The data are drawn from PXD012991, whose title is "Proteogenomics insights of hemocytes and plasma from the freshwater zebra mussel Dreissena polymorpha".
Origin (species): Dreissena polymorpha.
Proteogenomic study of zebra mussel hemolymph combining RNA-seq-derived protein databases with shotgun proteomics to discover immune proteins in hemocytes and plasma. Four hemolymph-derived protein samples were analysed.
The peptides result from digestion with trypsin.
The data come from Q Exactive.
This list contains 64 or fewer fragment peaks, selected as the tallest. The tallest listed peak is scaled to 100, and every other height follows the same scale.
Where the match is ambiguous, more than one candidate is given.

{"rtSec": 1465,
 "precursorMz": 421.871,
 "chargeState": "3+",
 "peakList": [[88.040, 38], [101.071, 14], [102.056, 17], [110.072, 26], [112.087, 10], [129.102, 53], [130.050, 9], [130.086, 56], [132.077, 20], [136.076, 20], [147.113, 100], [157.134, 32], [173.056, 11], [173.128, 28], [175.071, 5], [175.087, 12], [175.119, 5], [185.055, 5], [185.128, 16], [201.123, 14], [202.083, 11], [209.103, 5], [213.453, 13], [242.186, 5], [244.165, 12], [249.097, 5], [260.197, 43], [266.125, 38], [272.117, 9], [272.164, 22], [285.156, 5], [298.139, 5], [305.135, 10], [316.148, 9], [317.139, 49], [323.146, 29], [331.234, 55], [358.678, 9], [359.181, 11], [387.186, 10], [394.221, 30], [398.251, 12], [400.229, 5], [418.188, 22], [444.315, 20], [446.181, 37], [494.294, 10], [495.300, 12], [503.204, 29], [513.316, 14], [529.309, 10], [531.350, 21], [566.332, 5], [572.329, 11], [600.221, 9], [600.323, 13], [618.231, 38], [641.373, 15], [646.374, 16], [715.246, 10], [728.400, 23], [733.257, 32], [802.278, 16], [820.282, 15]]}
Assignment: RC[Carbamidomethyl]EGDDSIAIK - 99%
Mods: carbamidomethylation on C2
Calculated mass: 1262.5925 Da
Explained intensity: 64%
Backbone bonds with an ion: 9 of 10
Taxon: Dreissena polymorpha
Neutral mass: 1262.591 Da
Matched peaks: immonium D at 88.04, immonium E at 102.06, immonium R-NH3 at 112.09, y1-H2O at 129.10, y1-NH3 at 130.09, y1 at 147.11, internal IA-CO at 157.13, internal GD at 173.06, internal SI-CO at 173.13, internal IA at 185.13, internal SI at 201.12, y2-H2O at 242.19, y2 at 260.20, internal DSI-H2O at 298.14, internal DSI at 316.15, b2 at 317.14, y3 at 331.23, internal DSIA at 387.19, a3 at 418.19, y4 at 444.32, b3 at 446.18, b4 at 503.20, y5 at 531.35, b5-H2O at 600.22, b5 at 618.23, y6 at 646.37, b6-H2O at 715.25, b6 at 733.26, b7-H2O at 802.28, b7 at 820.28